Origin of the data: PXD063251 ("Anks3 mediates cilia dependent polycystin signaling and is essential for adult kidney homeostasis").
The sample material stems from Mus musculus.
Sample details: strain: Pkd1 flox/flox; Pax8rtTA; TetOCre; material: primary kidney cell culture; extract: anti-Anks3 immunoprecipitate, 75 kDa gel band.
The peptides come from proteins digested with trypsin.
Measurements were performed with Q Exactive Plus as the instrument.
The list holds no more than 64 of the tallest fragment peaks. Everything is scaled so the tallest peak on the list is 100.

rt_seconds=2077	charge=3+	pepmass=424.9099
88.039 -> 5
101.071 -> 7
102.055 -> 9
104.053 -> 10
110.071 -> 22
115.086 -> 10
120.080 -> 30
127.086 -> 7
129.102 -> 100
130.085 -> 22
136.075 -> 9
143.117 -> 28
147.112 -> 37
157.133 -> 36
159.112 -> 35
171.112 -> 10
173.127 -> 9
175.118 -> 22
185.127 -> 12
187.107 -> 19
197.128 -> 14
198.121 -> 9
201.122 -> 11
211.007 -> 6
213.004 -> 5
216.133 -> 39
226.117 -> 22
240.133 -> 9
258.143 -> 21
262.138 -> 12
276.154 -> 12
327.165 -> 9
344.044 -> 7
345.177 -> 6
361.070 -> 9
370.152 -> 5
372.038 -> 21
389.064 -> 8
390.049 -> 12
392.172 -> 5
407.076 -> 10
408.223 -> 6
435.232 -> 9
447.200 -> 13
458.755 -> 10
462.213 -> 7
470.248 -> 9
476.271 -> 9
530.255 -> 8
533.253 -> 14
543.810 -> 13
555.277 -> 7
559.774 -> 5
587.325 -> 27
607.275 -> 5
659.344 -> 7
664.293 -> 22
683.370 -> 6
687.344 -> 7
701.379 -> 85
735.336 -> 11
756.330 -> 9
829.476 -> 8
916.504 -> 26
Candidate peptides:
* VSGISKPQTVEK	0.99
Modifications: none
Elemental formula: C55H97N15O19
Monoisotopic mass: 1271.7085 Da
Intensity explained: 52%
Source protein: Cytospin-A (Specc1l, Q2KN98)
Residues: 14-25
Precursor neutral mass: 1271.708 Da
Fragment matches: 101.07 is Imm-Q, 102.06 is Imm-E, 129.10 is y1-H2O, 130.09 is y1-NH3, 147.11 is y1, 159.11 is a2, 187.11 is b2, 216.13 is a3, 226.12 is b3-H2O, 258.14 is y2-H2O, 276.15 is y2, 327.17 is int PQT, 345.18 is int SGIS, 458.76 is y8++, 476.27 is y4, 543.81 is y10++, 555.28 is int PQTVE, 587.33 is y11++, 683.37 is y6-H2O, 701.38 is y6, 829.48 is y7, 916.50 is y8